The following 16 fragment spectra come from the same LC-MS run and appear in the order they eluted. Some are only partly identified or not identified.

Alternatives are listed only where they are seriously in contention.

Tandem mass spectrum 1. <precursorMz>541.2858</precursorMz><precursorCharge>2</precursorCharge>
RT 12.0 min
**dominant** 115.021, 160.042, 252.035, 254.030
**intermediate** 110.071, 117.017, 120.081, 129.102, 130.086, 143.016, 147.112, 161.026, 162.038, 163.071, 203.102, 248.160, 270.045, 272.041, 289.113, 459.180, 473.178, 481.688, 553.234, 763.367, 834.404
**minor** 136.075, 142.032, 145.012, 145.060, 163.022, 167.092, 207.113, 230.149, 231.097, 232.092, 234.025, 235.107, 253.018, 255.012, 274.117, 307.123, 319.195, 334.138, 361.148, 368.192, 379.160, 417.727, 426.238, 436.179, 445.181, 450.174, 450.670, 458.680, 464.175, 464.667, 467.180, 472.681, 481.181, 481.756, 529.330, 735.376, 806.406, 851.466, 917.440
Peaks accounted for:
y1 +K 147.112
y2 +T 248.160
y3 +A 319.195
y5 +PL 529.330
y7 +QH(cam) 851.466
y7(2+) 426.238
b2 +TE 231.097
b4 +QH(cam) 553.234
b6 +PL 763.367
b7 +A 834.404
y1-H2O 129.102
y1-NH3 130.086
y2-H2O 230.149
y7-NH3(2+) 417.727
y8-H2O(2+) 481.756
b8-H2O 917.440
a2 203.102
a6 735.376
a7 806.406
immonium H 110.071
Matches:
1. TEQH(cam)PLATK	fair, 65%

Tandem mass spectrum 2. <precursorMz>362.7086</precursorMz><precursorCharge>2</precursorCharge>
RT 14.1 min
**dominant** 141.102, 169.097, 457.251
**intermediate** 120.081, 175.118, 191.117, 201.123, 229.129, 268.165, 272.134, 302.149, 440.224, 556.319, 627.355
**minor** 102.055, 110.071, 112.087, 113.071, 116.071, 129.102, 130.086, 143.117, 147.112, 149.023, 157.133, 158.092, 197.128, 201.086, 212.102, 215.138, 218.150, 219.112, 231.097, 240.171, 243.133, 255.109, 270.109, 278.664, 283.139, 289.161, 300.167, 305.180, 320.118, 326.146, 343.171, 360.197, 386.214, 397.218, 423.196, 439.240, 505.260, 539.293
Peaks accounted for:
y1 +R 175.118
y2 +N 289.161
y3 +A 360.197
y4 +P 457.251
y4(2+) 229.129
y5 +V 556.319
y5(2+) 278.664
y6 +A 627.355
b2 +PA 169.097
b3 +V 268.165
y1-NH3 158.092
y2-NH3 272.134
y3-NH3 343.171
y4-H2O 439.240
y4-NH3 440.224
y5-NH3 539.293
a2 141.102
a3 240.171
internal VP 197.128
internal PAN 283.139
immonium R-NH3 112.087
Matches:
1. PAVPANR	firm, 99%
PTMs: none
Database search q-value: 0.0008

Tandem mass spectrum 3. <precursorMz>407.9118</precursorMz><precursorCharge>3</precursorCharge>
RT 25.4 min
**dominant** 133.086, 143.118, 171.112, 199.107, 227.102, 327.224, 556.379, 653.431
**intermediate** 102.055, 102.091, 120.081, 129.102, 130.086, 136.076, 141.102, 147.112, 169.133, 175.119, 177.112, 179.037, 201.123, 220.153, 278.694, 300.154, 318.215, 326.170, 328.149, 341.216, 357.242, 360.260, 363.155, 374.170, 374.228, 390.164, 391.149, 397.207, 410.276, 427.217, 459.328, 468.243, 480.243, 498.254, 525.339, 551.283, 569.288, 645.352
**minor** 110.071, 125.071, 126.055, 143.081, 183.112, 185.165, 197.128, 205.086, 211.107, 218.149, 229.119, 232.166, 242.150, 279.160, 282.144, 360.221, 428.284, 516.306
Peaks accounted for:
y1 +K 147.112
y2 +A 218.149
y3 +K(me) 360.260
y4 +V 459.328
y5 +P 556.379
y5(2+) 278.694
y6 +P 653.431
y6(2+) 327.224
y11(3+) 374.228
b2 +TP 199.107
b3 +E 328.149
b4 +V 427.217
b5 +A 498.254
b6 +A 569.288
y1-H2O 129.102
y1-NH3 130.086
y2-NH3 201.123
b5-H2O 480.243
b6-H2O 551.283
a2 171.112
a3 300.154
internal AA 143.081
internal PV-CO 169.133
internal PV 197.128
internal EV-H2O 211.107
internal PE 227.102
internal EV 229.119
internal VAA 242.150
internal PEV 326.170
internal PEVA 397.207
internal PVK(me)A 410.276
internal PEVAA 468.243
immonium E 102.055
Matches:
1. TPEVAAPPVK(me)AK	good, 90%
PTMs: methylation on K10
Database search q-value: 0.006

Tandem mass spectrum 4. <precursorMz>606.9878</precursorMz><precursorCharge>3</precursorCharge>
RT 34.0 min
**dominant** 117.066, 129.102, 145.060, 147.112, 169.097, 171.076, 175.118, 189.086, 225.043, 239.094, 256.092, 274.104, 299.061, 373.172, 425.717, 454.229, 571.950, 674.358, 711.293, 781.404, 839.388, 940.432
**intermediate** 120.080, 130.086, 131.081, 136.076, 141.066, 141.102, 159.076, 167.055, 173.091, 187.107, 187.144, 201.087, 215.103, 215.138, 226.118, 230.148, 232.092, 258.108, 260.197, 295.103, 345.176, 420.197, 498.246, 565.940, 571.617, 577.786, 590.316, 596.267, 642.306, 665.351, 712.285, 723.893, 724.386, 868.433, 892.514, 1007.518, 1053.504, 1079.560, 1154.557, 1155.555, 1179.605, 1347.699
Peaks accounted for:
y1 +K 147.112
y8 892.514
y9 +D 1007.518
y11 +TA 1179.605
y11(2+) 590.316
y13 +PA 1347.699
y13(2+) 674.358
y14(2+) +V 723.893
b2 +AS 159.076
b3 +D 274.104
b4 +V 373.172
y1-H2O 129.102
y1-NH3 130.086
y13-H2O(2+) 665.351
b2-H2O 141.066
b3-H2O 256.092
b5-H2O 454.229
a2 131.081
a4 345.176
Matches:
1. ASDVVPATADTSSQLTKK	good, 90%
PTMs: none
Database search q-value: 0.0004

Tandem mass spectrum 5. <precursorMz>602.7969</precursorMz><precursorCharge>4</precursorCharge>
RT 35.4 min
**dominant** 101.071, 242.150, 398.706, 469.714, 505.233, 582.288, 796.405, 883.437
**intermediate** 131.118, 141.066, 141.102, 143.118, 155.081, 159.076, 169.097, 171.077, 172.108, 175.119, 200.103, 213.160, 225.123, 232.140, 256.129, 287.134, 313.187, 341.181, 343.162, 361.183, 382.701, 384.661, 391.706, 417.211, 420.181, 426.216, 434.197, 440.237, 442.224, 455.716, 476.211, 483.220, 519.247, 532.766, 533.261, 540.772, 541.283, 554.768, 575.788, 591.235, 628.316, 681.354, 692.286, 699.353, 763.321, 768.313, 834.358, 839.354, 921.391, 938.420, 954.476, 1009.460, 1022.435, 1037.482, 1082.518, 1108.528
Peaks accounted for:
y1 +R 175.119
y2 +G 232.140
y3 +E 361.183
y4 +D 476.211
y5 +D 591.235
y6 +T 692.286
y7 +A 763.321
y8 +A 834.358
y9 +S 921.391
y10 +T 1022.435
Matches:
1. IDRVRGM(ox)DINVVTSAATDDEGR as its M+2 isotope	tentative, 55%
2. IDRVRGM(ox)DIN(deam)VVTSAATDDEGR as its M+1 isotope	speculative, 35%

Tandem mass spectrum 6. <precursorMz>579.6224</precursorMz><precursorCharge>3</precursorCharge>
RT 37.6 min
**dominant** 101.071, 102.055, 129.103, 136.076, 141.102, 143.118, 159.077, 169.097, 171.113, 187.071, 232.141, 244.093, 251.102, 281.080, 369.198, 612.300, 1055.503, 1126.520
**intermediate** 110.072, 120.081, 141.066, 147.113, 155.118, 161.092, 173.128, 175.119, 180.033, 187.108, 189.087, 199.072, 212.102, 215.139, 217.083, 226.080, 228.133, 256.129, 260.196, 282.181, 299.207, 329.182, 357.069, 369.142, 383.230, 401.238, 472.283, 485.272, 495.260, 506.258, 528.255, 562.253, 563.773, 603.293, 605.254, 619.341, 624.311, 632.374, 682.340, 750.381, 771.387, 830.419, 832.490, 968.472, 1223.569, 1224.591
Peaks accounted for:
y1 +R 175.119
y2 +G 232.141
y3 +H 369.198
y4 +H 506.258
y5 +I 619.341
y8 +GYE 968.472
y9 +S 1055.503
y9(2+) 528.255
y10(2+) +A 563.773
y11(2+) +P 612.300
b2 +GE 187.071
b3 +G 244.093
y11-H2O(2+) 603.293
b3-H2O 226.080
b6-H2O 495.260
b9-H2O 750.381
a2 159.077
internal PA-CO 141.102
internal GL-CO 143.118
internal PA 169.097
internal GL 171.113
internal GLG 228.133
internal PAS 256.129
internal PASGYE 605.254
immonium E 102.055
immonium H 110.072
immonium Y 136.076
Matches:
1. GEGLGVPASGYEIHHGR as its M+1 isotope	firm, 99%
PTMs: none
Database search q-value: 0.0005

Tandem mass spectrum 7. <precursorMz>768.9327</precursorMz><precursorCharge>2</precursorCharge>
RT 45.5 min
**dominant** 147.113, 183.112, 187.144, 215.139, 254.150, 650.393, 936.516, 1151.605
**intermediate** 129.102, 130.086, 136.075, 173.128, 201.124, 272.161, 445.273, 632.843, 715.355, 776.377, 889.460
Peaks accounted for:
y1 +K 147.113
y5 445.273
y10 936.516
y12 +TN 1151.605
y13(2+) +L 632.843
b2 +VT 201.124
b3 +A 272.161
y1-H2O 129.102
y1-NH3 130.086
b2-H2O 183.112
b3-H2O 254.150
a2 173.128
internal LT-CO 187.144
internal LT 215.139
Matches:
1. VTALTNPLSGHGAAVK as its M+1 isotope	good, 90%
PTMs: none
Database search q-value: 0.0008

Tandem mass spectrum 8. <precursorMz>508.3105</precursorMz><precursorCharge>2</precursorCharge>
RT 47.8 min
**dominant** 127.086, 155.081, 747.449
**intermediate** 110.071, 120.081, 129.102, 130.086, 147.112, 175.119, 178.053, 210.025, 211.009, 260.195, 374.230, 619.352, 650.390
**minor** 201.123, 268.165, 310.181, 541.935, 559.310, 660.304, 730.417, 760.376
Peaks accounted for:
y1 +K 147.112
y5 650.390
y6 +P 747.449
y6(2+) 374.230
b2 +GP 155.081
b3 +I 268.165
y1-H2O 129.102
y1-NH3 130.086
y6-NH3 730.417
a2 127.086
internal SL 201.123
immonium F 120.081
Matches:
1. GPIPFSLRK as its M+1 isotope	firm, 98%
PTMs: none
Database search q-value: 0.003

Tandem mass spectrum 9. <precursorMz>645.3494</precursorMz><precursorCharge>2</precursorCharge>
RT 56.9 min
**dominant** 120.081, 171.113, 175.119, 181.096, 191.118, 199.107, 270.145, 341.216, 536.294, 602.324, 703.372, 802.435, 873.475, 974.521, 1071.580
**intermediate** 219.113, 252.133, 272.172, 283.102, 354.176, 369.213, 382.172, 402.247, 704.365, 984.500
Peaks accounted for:
y1 +R 175.119
y3 +VQ 402.247
y5 +Q(deam)A 602.324
y6 +T 703.372
y7 +V 802.435
y8 +A 873.475
y9 +T 974.521
y10 +P 1071.580
y10(2+) 536.294
b2 +AF 219.113
a2 191.118
internal AV 171.113
internal PT-H2O 181.096
internal PT 199.107
internal PTA-H2O 252.133
internal PTA 270.145
internal PTAV 369.213
immonium F 120.081
Matches:
1. AFPTAVTQ(deam)AVQR	fair, 80%
2. AFPTAVTQAVQ(deam)R	speculative, 15%

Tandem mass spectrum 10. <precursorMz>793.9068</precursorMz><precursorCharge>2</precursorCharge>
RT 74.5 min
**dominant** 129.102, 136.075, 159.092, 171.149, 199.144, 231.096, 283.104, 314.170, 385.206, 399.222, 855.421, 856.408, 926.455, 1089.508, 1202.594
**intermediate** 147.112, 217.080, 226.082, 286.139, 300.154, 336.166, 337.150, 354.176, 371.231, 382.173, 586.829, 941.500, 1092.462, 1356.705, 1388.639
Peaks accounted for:
y2 +PD 231.096
y7 855.421
y8 +A 926.455
y9 +Y 1089.508
y10 +L 1202.594
b2 +VV 199.144
b3 +D 314.170
b4 +A 385.206
b12 1356.705
a2 171.149
internal VDA 286.139
internal DAL 300.154
internal VDAL 399.222
immonium Y 136.075
Matches:
1. VVDALYAPLREEPD	firm, 99%
PTMs: none
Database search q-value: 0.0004

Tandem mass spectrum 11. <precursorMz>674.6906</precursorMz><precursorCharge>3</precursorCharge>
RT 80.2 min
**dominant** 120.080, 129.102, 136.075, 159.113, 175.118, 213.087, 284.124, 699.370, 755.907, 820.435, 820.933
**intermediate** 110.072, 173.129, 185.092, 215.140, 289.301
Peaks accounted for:
y1 +R 175.118
y12(2+) 699.370
y13(2+) +L 755.907
y14(2+) +E 820.435
b2 +PD 213.087
b3 +A 284.124
a2 185.092
immonium Y 136.075
Matches:
1. PDAVELPAWYRPNPGLAR	good, 90%
PTMs: none
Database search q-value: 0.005

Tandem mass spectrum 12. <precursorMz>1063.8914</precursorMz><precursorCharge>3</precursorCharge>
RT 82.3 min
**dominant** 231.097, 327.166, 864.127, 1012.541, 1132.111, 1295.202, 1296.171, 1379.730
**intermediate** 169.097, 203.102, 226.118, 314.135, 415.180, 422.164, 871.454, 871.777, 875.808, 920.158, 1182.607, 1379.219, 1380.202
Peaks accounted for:
y19(2+) 1012.541
y22(2+) +PAA 1132.111
y25(2+) +PQT 1295.202
y27(2+) +PA 1379.219
b2 +TE 231.097
b27(2+) 1379.730
b3-H2O 314.135
b4-H2O 415.180
a2 203.102
internal PA 169.097
internal PQ 226.118
internal PQT 327.166
Matches:
1. TETTPAPQTPAAPAGPAQ(deam)SFVLERPIQTVGR	speculative, 25%
2. TETTPAPQTPAAPAGPAQSFVLERPIQ(deam)TVGR	speculative, 25%

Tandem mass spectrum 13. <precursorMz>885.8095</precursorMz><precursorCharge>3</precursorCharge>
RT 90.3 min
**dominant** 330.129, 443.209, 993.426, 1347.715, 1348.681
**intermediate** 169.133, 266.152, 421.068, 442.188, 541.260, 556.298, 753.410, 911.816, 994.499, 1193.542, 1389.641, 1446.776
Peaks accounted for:
y13 1347.715
y14 +V 1446.776
b3 +DDV 330.129
b4 +L 443.209
b5 +L 556.298
internal PAASDV 541.260
Matches:
1. DDVLLLPAASDVVPATADTSSQLTKK	tentative, 60%

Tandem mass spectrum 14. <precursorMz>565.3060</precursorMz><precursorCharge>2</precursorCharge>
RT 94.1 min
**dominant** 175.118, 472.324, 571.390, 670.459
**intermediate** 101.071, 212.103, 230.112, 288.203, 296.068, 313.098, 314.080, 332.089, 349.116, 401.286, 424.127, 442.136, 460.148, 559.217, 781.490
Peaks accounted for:
y1 +R 175.118
y2 +L 288.203
y3 +L 401.286
y4 +A 472.324
y5 +V 571.390
y6 +V 670.459
y7 +Q(-nh3) 781.490
b3 +C(cam)ST 349.116
b4 +Q(-nh3) 460.148
b5 +V 559.217
b4-H2O 442.136
Matches:
1. C(cam)STQ(-nh3)VVALLR	fair, 70%

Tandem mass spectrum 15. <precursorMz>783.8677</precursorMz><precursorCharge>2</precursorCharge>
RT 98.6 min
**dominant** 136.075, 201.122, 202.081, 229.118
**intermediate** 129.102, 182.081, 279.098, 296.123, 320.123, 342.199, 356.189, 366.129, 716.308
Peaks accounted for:
y1 +Y 182.081
y2 +N 296.123
b2 +DL 229.118
b3 +L 342.199
b7 716.308
y2-NH3 279.098
y3-NH3 366.129
a2 201.122
internal SN 202.081
immonium Y 136.075
Matches:
1. DLLDSGDIGAAGVSNY	good, 90%
PTMs: none
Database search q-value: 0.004

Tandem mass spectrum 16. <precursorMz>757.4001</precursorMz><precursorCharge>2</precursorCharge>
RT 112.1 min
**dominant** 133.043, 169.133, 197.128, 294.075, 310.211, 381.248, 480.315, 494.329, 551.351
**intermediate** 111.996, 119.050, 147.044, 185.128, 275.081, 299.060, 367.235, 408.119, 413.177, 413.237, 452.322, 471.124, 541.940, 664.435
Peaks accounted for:
y2 +C(cam)D 294.075
y3 +N 408.119
b4 381.248
b5 +V 480.315
b7 +IA 664.435
a5 452.322
internal IPV 310.211
internal GIPV 367.235
internal AILD 413.237
internal PVIAI 494.329
immonium C(cam) 133.043
Matches:
1. LGIPVIAILDTNC(cam)D	good, 90%
PTMs: carbamidomethylation on C13
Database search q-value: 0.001

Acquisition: Experimental condition: organism: Mycobacterium smegmatis; material: cell lysate immunoprecipitate; treatment: anti-FLAG pull-down; time: 12 h growth. For digestion, trypsin was used. For these measurements the instrument was orbitrap and fragmentation was done by HCD.